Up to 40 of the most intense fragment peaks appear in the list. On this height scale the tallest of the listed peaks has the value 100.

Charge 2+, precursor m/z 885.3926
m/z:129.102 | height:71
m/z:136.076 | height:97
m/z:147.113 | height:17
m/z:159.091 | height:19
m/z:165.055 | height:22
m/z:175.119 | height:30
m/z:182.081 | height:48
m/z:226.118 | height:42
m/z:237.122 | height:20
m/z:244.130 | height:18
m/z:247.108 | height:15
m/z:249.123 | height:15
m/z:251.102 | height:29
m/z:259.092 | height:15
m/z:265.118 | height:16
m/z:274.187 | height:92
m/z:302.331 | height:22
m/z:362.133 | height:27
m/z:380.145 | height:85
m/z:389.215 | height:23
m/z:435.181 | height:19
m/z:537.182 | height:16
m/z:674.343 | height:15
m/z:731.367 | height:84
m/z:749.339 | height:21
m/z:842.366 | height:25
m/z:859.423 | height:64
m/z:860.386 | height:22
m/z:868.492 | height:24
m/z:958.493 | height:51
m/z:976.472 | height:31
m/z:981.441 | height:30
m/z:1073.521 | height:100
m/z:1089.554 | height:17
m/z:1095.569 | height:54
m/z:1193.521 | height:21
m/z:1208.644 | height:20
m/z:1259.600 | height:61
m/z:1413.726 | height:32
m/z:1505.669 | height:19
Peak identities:
- 175.119: y1
- 274.187: y2
- 389.215: y3
- 674.343: y6
- 731.367: y7
- 859.423: y8
- 958.493: y9
- 1073.521: y10
- 1259.600: y11
- 1505.669: y13
- 265.118: b2
- 380.145: b3
- 247.108: b2-H2O
- 362.133: b3-H2O
- 237.122: a2
- 136.076: imm(Y)
- 159.091: imm(W)
Best hit: YTDMWDVQGGLDDVR
Match probability: 99%
PTMs: none | Elemental formula: C76H112N20O27S | Mass error: -1.1 ppm | Observed mass: 1768.771 Da

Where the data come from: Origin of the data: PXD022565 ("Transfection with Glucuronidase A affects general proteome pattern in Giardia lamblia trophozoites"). Sample source (organism): Giardia duodenalis assemblage B. Conditions of this sample: strain: WBC6; material: trophozoites; genotype: wild type (untransfected); medium: modified TYI-S-33. Proteins were digested with trypsin. Mass spectrometer: Q Exactive HF. Fragmentation method: HCD.